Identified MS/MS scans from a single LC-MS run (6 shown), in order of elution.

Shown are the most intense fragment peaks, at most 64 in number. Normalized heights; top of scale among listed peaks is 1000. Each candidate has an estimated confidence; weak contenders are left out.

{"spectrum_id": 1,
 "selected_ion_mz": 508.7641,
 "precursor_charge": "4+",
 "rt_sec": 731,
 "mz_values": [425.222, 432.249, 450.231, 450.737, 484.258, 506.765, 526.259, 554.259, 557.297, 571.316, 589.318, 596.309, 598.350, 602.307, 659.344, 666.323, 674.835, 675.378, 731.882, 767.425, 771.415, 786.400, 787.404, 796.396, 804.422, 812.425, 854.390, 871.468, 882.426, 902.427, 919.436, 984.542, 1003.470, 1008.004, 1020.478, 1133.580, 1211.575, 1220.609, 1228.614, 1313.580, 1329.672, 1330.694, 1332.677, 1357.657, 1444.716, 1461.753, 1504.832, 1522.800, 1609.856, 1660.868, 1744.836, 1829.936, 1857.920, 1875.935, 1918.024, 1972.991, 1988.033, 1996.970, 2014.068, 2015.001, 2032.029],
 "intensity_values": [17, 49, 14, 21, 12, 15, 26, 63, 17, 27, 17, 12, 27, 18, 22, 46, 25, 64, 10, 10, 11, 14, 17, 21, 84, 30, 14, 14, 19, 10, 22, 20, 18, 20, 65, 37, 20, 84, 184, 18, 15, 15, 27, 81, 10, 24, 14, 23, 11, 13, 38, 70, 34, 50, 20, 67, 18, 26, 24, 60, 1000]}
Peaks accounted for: {"b3-NH3": 425.222, "y4": 432.249, "b7++": 450.231, "b8++": 506.765, "b4-NH3": 554.259, "b9++": 557.297, "y5-NH3": 571.316, "y11-NH3++": 602.307, "y12-NH3++": 666.323, "y12++": 674.835, "y6": 675.378, "y7-H2O": 786.400, "y7-NH3": 787.404, "y7": 804.422, "b6": 812.425, "b7-NH3": 882.426, "y8-NH3": 902.427, "y8": 919.436, "y9-NH3": 1003.470, "y9": 1020.478, "y10": 1133.580, "b10-NH3": 1211.575, "y11": 1220.609, "b10": 1228.614, "a11": 1329.672, "a11 isotope": 1330.694, "b11": 1357.657, "y13": 1461.753, "b15": 1744.836, "a16": 1829.936, "b16": 1857.920, "y16": 1875.935, "parent": 2032.029}
Likeliest peptide: REREIQSITDESRGSIR
Confidence: 99%
Monoisotopic mass: 2031.0457 Da | From protein: Solute carrier family 12 member 5 (Slc12a5, Q63633) | Protein's organism: Rattus norvegicus

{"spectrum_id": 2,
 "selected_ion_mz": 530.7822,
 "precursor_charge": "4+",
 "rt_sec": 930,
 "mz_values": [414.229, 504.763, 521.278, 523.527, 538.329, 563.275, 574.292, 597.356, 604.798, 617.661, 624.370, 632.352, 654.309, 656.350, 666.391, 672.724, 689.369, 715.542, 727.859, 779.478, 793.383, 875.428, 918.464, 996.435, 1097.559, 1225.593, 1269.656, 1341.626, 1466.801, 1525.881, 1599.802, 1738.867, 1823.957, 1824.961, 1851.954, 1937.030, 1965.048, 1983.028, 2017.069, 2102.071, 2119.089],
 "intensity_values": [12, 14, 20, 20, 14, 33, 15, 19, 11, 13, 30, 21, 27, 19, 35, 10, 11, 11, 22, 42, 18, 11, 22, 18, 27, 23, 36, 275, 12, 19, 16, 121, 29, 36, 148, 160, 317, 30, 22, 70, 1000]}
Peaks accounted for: {"b5-H2O": 521.278, "y4": 538.329, "b10++": 563.275, "b11-H2O++": 604.798, "b6": 654.309, "y5": 666.391, "b13++": 727.859, "y6": 779.478, "b7-NH3": 793.383, "b12": 1341.626, "y12": 1466.801, "b15": 1738.867, "a16": 1823.957, "a16 isotope": 1824.961, "b16": 1851.954, "a17": 1937.030, "b17": 1965.048}
Likeliest peptide: SPRTPDRVSETDIQRLLH
Confidence: 90%
Monoisotopic mass: 2119.1134 Da | From protein: Neuroendocrine protein 7B2 (Scg5, P27682) | Protein's organism: Rattus norvegicus

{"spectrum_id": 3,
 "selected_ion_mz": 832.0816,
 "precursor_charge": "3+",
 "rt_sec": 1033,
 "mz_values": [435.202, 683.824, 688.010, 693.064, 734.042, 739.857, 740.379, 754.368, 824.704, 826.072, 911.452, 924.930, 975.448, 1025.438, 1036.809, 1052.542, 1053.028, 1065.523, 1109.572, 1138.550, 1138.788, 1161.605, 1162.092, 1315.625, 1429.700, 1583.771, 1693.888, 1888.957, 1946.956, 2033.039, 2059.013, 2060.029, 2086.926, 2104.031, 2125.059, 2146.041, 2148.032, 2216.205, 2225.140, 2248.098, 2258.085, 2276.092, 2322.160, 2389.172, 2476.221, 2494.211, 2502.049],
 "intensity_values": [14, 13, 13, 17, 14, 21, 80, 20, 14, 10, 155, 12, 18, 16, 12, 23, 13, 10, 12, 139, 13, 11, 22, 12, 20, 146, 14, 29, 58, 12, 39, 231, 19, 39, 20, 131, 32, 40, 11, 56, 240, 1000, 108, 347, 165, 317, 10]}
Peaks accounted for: {"y4": 435.202, "parent-H2O+++": 826.072, "b9": 911.452, "b11": 1065.523, "b22++": 1138.550, "y22++": 1161.605, "y22++ isotope": 1162.092, "y12-NH3": 1315.625, "y13": 1429.700, "y15": 1583.771, "b19": 1946.956, "b20": 2060.029, "y21": 2225.140, "a22": 2248.098, "b22-H2O": 2258.085, "b22": 2276.092, "y22": 2322.160, "b23": 2389.172, "parent": 2494.211}
Likeliest peptide: GDPVESRGLPGPEDDKPTVISELS
Confidence: 90%
Monoisotopic mass: 2493.2235 Da

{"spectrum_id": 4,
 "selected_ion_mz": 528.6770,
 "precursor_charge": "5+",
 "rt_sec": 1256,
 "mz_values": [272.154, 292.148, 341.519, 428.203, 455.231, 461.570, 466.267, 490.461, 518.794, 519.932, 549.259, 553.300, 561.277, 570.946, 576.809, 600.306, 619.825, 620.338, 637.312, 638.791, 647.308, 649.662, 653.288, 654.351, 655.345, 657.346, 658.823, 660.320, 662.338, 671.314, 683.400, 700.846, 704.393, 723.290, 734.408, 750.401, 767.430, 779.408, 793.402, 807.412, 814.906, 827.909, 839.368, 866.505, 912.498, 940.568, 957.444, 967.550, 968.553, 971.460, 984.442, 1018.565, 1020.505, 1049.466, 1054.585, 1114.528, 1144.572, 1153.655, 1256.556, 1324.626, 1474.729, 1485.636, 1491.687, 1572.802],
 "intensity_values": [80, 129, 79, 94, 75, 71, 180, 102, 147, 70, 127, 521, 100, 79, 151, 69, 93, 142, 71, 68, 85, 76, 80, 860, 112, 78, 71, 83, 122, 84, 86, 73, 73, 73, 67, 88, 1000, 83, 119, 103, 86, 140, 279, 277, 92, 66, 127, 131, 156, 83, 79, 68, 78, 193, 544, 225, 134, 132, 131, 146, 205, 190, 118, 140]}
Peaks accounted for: {"int(ASL)": 272.154, "y3": 466.267, "y9-H2O++": 518.794, "y4": 553.300, "b6-CH4SO": 561.277, "y5-NH3": 637.312, "y5": 654.351, "y5 isotope": 655.345, "y13-NH3++": 704.393, "y6-NH3": 750.401, "y6": 767.430, "b15++": 793.402, "b16-H2O++": 827.909, "y7": 866.505, "y8": 967.550, "y8 isotope": 968.553, "y9": 1054.585, "y10": 1153.655}
Likeliest peptide: TPAM(+15.99)HASLDKFLASVSTVLTSKYR
Confidence: 90%
Monoisotopic mass: 2638.3789 Da

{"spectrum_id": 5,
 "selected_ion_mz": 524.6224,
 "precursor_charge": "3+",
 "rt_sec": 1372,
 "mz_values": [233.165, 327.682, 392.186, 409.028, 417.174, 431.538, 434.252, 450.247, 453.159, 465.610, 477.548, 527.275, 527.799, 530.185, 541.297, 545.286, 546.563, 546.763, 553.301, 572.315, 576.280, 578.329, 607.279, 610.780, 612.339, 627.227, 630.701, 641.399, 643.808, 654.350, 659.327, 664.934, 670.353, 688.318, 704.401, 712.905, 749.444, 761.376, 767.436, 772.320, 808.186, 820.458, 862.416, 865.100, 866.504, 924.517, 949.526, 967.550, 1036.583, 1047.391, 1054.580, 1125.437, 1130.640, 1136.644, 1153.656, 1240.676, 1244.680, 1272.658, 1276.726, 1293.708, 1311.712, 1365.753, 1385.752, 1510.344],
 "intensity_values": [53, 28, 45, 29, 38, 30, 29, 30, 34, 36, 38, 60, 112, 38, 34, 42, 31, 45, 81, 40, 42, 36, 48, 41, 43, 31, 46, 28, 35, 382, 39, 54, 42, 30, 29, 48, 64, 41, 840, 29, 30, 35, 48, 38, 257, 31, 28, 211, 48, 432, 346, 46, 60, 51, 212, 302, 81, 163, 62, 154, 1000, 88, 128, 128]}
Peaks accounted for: {"a2": 233.165, "y5++": 327.682, "y9++": 527.799, "y4": 553.301, "y11-NH3++": 612.339, "y5": 654.350, "y13-NH3++": 704.401, "y13++": 712.905, "y6": 767.436, "y7": 866.504, "y8-H2O": 949.526, "y8": 967.550, "y9-H2O": 1036.583, "y9": 1054.580, "y10-NH3": 1136.644, "y10": 1153.656, "y11": 1240.676, "y12-H2O": 1293.708, "y12": 1311.712}
Likeliest peptide: FLASVSTVLTSKYR
Confidence: 99%
Monoisotopic mass: 1570.8719 Da

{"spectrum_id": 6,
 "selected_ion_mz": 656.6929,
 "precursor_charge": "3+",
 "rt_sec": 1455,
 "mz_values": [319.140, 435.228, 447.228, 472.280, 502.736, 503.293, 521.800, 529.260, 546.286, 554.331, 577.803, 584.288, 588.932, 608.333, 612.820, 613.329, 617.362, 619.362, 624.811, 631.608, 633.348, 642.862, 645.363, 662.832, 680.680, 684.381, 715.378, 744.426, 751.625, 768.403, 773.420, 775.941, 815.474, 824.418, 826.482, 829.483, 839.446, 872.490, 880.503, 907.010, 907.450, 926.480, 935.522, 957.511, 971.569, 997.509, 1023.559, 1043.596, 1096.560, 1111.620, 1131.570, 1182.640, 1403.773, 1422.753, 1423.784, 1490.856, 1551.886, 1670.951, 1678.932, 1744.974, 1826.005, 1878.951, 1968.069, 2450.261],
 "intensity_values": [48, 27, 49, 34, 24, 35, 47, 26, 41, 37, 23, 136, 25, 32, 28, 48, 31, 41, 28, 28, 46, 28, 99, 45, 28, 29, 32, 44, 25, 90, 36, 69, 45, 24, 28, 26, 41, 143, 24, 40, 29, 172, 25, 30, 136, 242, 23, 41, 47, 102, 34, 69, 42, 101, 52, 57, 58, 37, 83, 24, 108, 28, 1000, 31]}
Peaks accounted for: {"y2": 319.140, "y3": 447.228, "int(FQKV)": 503.293, "b11++": 521.800, "b5-NH3": 529.260, "b5": 546.286, "y4": 584.288, "y12++": 612.820, "a6": 617.362, "b6": 645.363, "b15-NH3++": 684.381, "b7": 744.426, "y6": 768.403, "y15++": 775.941, "b8": 815.474, "y7": 839.446, "b9": 872.490, "b18++": 907.010, "y8": 926.480, "b10": 971.569, "y9": 997.509, "y10": 1096.560, "b12-H2O": 1111.620, "b13-H2O": 1182.640, "y14": 1422.753, "y16": 1678.932, "y17": 1826.005, "y18-H2O": 1878.951, "parent": 1968.069}
Likeliest peptide: AAFQKVVAGVASALAHKYH
Confidence: 99%
Monoisotopic mass: 1967.0741 Da

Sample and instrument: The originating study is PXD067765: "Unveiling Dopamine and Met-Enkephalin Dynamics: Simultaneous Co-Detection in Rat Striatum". The specimen is from Rattus norvegicus. Fast-scan cyclic voltammetry at carbon microelectrodes was used to co-detect dopamine and met-enkephalin release in rat striatal slices under electrical stimulation of varying parameters. Peptides released from slices were captured on C18 microbeads and analysed by mass spectrometry to validate the enkephalin signals. Sample details: material: striatal slice releasate; extract: C18 microbead capture. No protease digestion was performed before the peptides were measured. Data were collected on timsTOF Pro 2.